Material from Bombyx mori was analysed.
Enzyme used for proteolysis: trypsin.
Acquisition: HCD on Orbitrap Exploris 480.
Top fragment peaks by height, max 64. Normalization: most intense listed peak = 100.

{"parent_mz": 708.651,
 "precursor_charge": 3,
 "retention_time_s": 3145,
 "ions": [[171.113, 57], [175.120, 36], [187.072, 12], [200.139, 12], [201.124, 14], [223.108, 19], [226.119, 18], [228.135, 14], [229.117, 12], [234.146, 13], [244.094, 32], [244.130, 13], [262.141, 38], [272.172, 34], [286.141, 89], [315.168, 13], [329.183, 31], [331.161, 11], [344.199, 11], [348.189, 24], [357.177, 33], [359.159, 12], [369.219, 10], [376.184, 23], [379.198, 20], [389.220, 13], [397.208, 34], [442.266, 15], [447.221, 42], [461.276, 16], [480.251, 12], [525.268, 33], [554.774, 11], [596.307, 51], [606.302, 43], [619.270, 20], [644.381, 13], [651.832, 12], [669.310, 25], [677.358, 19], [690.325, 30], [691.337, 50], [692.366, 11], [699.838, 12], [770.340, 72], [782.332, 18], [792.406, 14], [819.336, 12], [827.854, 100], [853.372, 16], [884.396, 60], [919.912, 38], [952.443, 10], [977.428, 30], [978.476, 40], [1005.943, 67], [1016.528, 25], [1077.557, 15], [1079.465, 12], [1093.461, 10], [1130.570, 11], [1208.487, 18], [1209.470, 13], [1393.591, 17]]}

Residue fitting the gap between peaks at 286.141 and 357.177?
Gap 71.036: alanine (A), residue mass 71.037.

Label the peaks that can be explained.
827.85,y15++
286.14,b3
770.34,y14++
1005.94,y19++
884.40,y16++
171.11,b2
447.22,y4
262.14,y2
919.91,y17++
357.18,b4
244.09,int. GDA
329.18,a4
977.43,y18++
669.31,y12++
376.18,y3
619.27,y6
782.33,y7
853.37,y8
201.12,int. LD-CO
244.13,y2-H2O
187.07,int. DA
229.12,int. LD
359.16,y3-NH3
819.34,y15-NH3++
554.77,y10++
952.44,y9

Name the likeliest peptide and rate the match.
LGDALDSDNDRVAYGDANDK
Confidence in the match: 0.90

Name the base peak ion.
For m/z 827.854, the assignment is y15++: the last 15 residues (DSDNDRVAYGDANDK), charge 2+.

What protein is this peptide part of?
BmLSP-T (BmLSP-T, Q75RW3), residues 129 to 148 (not unique: other genes encoding it, 1).

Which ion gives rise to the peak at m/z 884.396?
At m/z 884.396: y16++, corresponding to the last 16 residues (LDSDNDRVAYGDANDK), charge 2+.